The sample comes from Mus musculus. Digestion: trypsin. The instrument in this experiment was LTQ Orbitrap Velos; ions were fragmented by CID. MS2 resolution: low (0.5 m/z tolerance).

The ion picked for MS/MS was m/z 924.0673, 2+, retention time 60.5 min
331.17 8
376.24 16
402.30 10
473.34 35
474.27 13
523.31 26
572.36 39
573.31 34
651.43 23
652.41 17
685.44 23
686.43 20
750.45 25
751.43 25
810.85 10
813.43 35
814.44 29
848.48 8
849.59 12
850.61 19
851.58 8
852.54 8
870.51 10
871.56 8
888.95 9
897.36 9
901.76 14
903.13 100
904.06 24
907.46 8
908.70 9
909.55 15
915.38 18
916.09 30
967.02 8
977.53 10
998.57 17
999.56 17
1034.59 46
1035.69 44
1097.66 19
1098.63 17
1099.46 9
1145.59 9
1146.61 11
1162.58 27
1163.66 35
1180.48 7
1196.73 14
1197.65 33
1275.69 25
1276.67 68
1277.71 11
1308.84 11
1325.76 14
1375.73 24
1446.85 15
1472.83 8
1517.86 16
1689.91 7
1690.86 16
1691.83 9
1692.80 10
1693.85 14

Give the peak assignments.
376.24: y1
523.31: y2
651.43: y3
750.45: y4
849.59: y5
977.53: y6
1034.59: y7
1162.58: y8
1275.69: y9
331.17: b1
402.30: b2
473.34: b3
572.36: b4
685.44: b5
813.43: b6
870.51: b7
998.57: b8
1097.66: b9
1196.73: b10
1145.59: y8-NH3
852.54: b7-H2O
474.27: b3 iso1
1098.63: b9 iso1

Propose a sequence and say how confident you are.
[TMT6plex]-TAAVLQGQVVQFK[TMT6plex] [99%]

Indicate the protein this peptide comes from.
Lipoamide acyltransferase component of branched-chain alpha-keto acid dehydrogenase complex, mitochondrial (Dbt, P53395), residues 56 to 68.

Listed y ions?
y1, y2, y3, y4, y5, y6, y7, y8 and y9.

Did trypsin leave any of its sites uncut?
No missed cleavages.